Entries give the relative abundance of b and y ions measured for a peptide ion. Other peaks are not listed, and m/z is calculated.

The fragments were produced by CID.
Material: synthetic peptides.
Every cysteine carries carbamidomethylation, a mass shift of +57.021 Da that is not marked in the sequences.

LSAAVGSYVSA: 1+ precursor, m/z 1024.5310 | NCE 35
442.266 / 42 (b(5))
499.287 / 28 (b(6))
526.251 / 42 (y(5))
583.272 / 113 (y(6))
586.320 / 84 (b(7))
682.341 / 225 (y(7))
749.383 / 478 (b(8))
753.378 / 141 (y(8))
824.415 / 141 (y(9))
848.451 / 999 (b(9))
935.483 / 394 (b(10))

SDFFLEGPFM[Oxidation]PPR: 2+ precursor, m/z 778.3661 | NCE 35
350.135 / 40 (b(3))
369.224 / 300 (y(3))
409.205 / 10 (y(7)++)
497.203 / 60 (b(4))
516.260 / 70 (y(4))
530.268 / 20 (y(9)++)
603.802 / 60 (y(10)++)
610.287 / 240 (b(5))
663.328 / 30 (y(5))
677.337 / 80 (y(11)++)
734.850 / 80 (y(12)++)
739.330 / 480 (b(6))
760.381 / 669 (y(6))
796.351 / 170 (b(7))
817.403 / 999 (y(7))
893.404 / 10 (b(8))
946.445 / 529 (y(8))
1040.472 / 50 (b(9))
1059.529 / 180 (y(9))
1187.508 / 410 (b(10))
1206.598 / 30 (y(10))

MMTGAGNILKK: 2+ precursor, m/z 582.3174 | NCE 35
263.088 / 130 (b(2))
275.208 / 60 (y(2))
364.136 / 110 (b(3))
372.242 / 20 (y(7)++)
388.292 / 60 (y(3))
400.753 / 40 (y(8)++)
421.157 / 10 (b(4))
451.277 / 899 (y(9)++)
492.194 / 40 (b(5))
501.376 / 30 (y(4))
509.265 / 10 (b(10)++)
516.797 / 320 (y(10)++)
549.216 / 30 (b(6))
615.419 / 40 (y(5))
672.440 / 330 (y(6))
743.477 / 140 (y(7))
776.343 / 50 (b(8))
800.499 / 470 (y(8))
889.427 / 60 (b(9))
901.547 / 999 (y(9))
1017.522 / 70 (b(10))
1032.587 / 100 (y(10))

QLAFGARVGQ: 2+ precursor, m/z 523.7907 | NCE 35
204.098 / 67 (y(2))
242.150 / 133 (b(2))
303.166 / 100 (y(3))
313.187 / 166 (b(3))
367.701 / 266 (y(7)++)
403.219 / 133 (y(8)++)
450.756 / 33 (b(9)++)
459.267 / 366 (y(4))
460.255 / 166 (b(4))
530.305 / 166 (y(5))
587.326 / 999 (y(6))
588.314 / 266 (b(6))
734.394 / 400 (y(7))
744.415 / 33 (b(7))
805.432 / 433 (y(8))
843.484 / 33 (b(8))
900.505 / 100 (b(9))

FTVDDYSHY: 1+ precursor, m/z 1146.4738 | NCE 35
319.140 / 20 (y(2))
406.172 / 170 (y(3))
463.219 / 20 (b(4))
569.235 / 250 (y(4))
578.246 / 40 (b(5))
684.262 / 340 (y(5))
741.309 / 40 (b(6))
799.289 / 240 (y(6))
828.341 / 70 (b(7))
898.358 / 170 (y(7))
965.400 / 999 (b(8))
999.405 / 40 (y(8))

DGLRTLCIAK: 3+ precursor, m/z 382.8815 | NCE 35
147.113 / 70 (y(1))
166.121 / 20 (y(3)++)
173.056 / 110 (b(2))
218.150 / 100 (y(2))
221.624 / 30 (b(4)++)
246.136 / 210 (y(4)++)
272.148 / 20 (b(5)++)
286.140 / 70 (b(3))
302.678 / 100 (y(5)++)
328.690 / 230 (b(6)++)
331.234 / 390 (y(3))
353.202 / 40 (y(6)++)
408.705 / 150 (b(7)++)
431.252 / 819 (y(7)++)
442.241 / 70 (b(4))
465.247 / 40 (b(8)++)
487.794 / 619 (y(8)++)
491.265 / 999 (y(4))
500.766 / 330 (b(9)++)
516.305 / 270 (y(9)++)
543.289 / 50 (b(5))
604.349 / 50 (y(5))
656.373 / 40 (b(6))
705.396 / 10 (y(6))
816.403 / 10 (b(7))

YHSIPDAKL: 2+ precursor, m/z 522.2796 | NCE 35
260.197 / 60 (y(2))
301.130 / 989 (b(2))
331.234 / 879 (y(3))
388.162 / 110 (b(3))
392.685 / 10 (b(7)++)
440.748 / 230 (y(8)++)
446.261 / 30 (y(4))
456.732 / 180 (b(8)++)
501.246 / 200 (b(4))
543.314 / 310 (y(5))
656.398 / 130 (y(6))
713.325 / 789 (b(6))
743.430 / 999 (y(7))
784.362 / 320 (b(7))
912.457 / 60 (b(8))

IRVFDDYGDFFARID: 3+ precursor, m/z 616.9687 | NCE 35
247.129 / 90 (y(2))
311.171 / 50 (y(5)++)
384.706 / 130 (y(6)++)
403.230 / 150 (y(3))
442.219 / 30 (y(7)++)
455.227 / 80 (b(7)++)
470.730 / 50 (y(8)++)
474.267 / 589 (y(4))
483.738 / 40 (b(8)++)
516.329 / 20 (b(4))
541.251 / 180 (b(9)++)
552.261 / 30 (y(9)++)
621.336 / 130 (y(5))
631.356 / 40 (b(5))
667.288 / 20 (y(11)++)
688.320 / 350 (b(11)++)
723.838 / 220 (b(12)++)
746.383 / 50 (b(6))
768.404 / 120 (y(6))
801.889 / 999 (b(13)++)
858.431 / 659 (b(14)++)
883.431 / 20 (y(7))
909.446 / 60 (b(7))
940.452 / 40 (y(8))
966.468 / 40 (b(8))
1081.495 / 120 (b(9))
1228.563 / 50 (b(10))

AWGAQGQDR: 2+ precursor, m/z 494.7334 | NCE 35
175.119 / 20 (y(1))
258.124 / 300 (b(2))
290.146 / 40 (y(2))
315.145 / 70 (b(3))
366.175 / 20 (y(7)++)
386.182 / 110 (b(4))
418.204 / 20 (y(3))
459.215 / 130 (y(8)++)
475.226 / 270 (y(4))
514.241 / 90 (b(5))
571.262 / 20 (b(6))
603.284 / 190 (y(5))
674.322 / 80 (y(6))
699.321 / 20 (b(7))
731.343 / 999 (y(7))
814.348 / 20 (b(8))

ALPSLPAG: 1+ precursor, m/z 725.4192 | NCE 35
244.129 / 100 (y(3))
357.213 / 20 (y(4))
369.213 / 100 (b(4))
482.297 / 999 (b(5))
541.298 / 789 (y(6))
579.350 / 40 (b(6))
650.387 / 100 (b(7))

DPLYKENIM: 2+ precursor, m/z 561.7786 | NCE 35
213.087 / 70 (b(2))
263.142 / 120 (y(2))
326.171 / 370 (b(3))
377.185 / 20 (y(3))
430.711 / 80 (b(7)++)
455.739 / 270 (y(7)++)
487.253 / 689 (b(8)++)
489.234 / 280 (b(4))
504.265 / 180 (y(8)++)
506.228 / 50 (y(4))
617.329 / 50 (b(5))
634.323 / 390 (y(5))
746.372 / 40 (b(6))
797.386 / 569 (y(6))
860.415 / 310 (b(7))
910.470 / 130 (y(7))
973.499 / 999 (b(8))

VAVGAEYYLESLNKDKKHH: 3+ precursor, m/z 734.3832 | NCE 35
270.181 / 10 (b(3))
275.166 / 20 (y(4)++)
549.326 / 20 (y(4))
553.807 / 30 (y(9)++)
618.328 / 20 (y(10)++)
674.870 / 30 (y(11)++)
690.346 / 20 (b(7))
756.402 / 80 (y(12)++)
837.934 / 170 (y(13)++)
902.455 / 250 (y(14)++)
937.973 / 210 (y(15)++)
955.007 / 60 (b(17)++)
966.493 / 999 (b(9))
1016.018 / 959 (y(17)++)
1023.536 / 50 (b(18)++)
1051.537 / 180 (y(18)++)

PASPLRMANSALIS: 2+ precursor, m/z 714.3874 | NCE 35
219.134 / 10 (y(2))
256.129 / 31 (b(3))
412.726 / 10 (b(8)++)
466.266 / 21 (b(5))
469.747 / 52 (b(9)++)
513.263 / 83 (b(10)++)
548.782 / 239 (b(11)++)
604.330 / 31 (y(6))
605.324 / 989 (b(12)++)
622.367 / 125 (b(6))
630.342 / 31 (y(12)++)
661.866 / 999 (b(13)++)
675.367 / 10 (y(7))
753.408 / 52 (b(7))
824.445 / 114 (b(8))
938.488 / 104 (b(9))
962.509 / 10 (y(9))
1025.520 / 31 (b(10))
1096.557 / 146 (b(11))
1172.646 / 31 (y(11))
1209.641 / 198 (b(12))
1259.678 / 21 (y(12))